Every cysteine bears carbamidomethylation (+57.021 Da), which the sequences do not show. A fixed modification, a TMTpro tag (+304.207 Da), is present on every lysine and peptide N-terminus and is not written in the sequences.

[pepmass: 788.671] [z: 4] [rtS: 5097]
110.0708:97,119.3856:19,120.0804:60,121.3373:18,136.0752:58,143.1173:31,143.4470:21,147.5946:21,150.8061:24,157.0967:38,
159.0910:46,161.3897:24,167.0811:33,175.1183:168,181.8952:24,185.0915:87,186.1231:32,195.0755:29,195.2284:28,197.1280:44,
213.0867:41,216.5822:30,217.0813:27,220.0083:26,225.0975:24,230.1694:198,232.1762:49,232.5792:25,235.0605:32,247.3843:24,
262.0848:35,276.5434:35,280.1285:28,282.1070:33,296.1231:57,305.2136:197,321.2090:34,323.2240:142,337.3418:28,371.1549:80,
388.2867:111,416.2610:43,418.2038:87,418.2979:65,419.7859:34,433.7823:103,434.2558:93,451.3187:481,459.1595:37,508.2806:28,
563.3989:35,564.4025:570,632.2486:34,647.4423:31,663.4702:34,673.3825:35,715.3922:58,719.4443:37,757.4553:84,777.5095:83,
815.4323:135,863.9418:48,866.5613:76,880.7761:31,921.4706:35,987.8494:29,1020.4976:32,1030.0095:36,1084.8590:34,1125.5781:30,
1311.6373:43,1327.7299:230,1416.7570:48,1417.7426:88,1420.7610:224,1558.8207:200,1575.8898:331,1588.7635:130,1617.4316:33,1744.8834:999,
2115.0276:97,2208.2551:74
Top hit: EKPSYDTEADPSEGLM[+15.9949]NVLK - 0.99
PTMs: oxidation on M16
Molecular formula: C119[13C]21H226N26[15N]6O46S
Bonds covered: 12 of 19
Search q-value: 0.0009
Organism: Mus musculus
Observed mass: 3150.655 Da
Residues whose order the peaks leave open: P3-T7, S12-G14, L15-M16
Peak annotations: 136.0752 imm(Y), 157.0967 internal PS-CO, 167.0811 internal PS-H2O, 185.0915 internal PS, 213.0867 internal DP, 217.0813 internal DT, 262.0848 internal M[+15.9949]N, 305.2136 whole tag, 371.1549 internal ADPS, 433.7823 b2++, 434.2558 b1, 451.3187 y1, 564.4025 y2, 663.4702 y3, 715.3922 b7++, 777.5095 y4, 815.4323 b9++, 863.9418 b10-H2O++, 866.5613 b2, 921.4706 b11++, 1020.4976 b13-H2O++, 1558.8207 b8, 1744.8834 b10, 2115.0276 b14

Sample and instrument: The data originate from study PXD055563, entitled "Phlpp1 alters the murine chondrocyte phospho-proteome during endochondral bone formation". In terms of species, the sample is from Mus musculus. Conditions of this sample: material: chondrocytes; extract: total protein (unenriched); fraction: 12. Proteolysis: trypsin. Acquisition was done on Orbitrap Fusion Lumos.